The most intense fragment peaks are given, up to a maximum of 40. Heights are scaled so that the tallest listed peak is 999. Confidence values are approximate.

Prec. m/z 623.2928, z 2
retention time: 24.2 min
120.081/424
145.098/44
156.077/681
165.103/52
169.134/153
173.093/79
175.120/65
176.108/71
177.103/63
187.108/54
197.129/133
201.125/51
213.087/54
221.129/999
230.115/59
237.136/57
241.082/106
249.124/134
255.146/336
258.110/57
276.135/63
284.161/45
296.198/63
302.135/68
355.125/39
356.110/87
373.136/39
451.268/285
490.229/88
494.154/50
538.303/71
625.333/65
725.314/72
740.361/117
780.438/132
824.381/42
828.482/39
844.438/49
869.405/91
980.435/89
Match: TFQEDSSPVVH, probability 0.99
Calculated monoisotopic mass: 1244.5673 Da | Precursor error: +3.0 ppm | Cleavages seen: 8 of 10 | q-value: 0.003 | Protein match: Tyrosine-protein phosphatase non-receptor type 14 (PTPN14, Q15678) | Residues: 608-618 | Protein's organism: Homo sapiens | Peptide ends: one end was not made by the enzyme | Order not shown by the fragments: T1-F2, P8-V9
Explained peaks: 221.129: a2, 156.077: y1, 120.081: Imm-F, 255.146: y2, 451.268: y4, 169.134: int. PV-CO, 249.124: b2, 197.129: int. PV, 740.361: y7, 869.405: y8, 980.435: y9-NH3, 490.229: y9-H2O++, 538.303: y5, 625.333: y6, 276.135: int. FQ, 296.198: int. PVV, 230.115: int. QE-CO, 258.110: int. QE, 237.136: y2-H2O, 284.161: int. SPV, 355.125: int. QED-H2O, 373.136: int. QED

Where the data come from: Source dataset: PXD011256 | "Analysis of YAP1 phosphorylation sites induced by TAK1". Species sampled: Homo sapiens. The study maps YAP residues phosphorylated by the kinase TAK1. Flag-tagged YAP was immunoprecipitated from HEK293T cells co-transfected with HA-tagged wild-type TAK1 or a kinase-dead TAK1 mutant, and its phosphorylation sites were compared by LC-MS/MS. Conditions of this sample: strain: HEK293T; material: cells; genotype: Flag-YAP with HA-TAK1 kinase-dead overexpression; extract: anti-Flag immunoprecipitate (YAP). Digest: trypsin. Spectra were recorded on LTQ Orbitrap Elite using HCD fragmentation.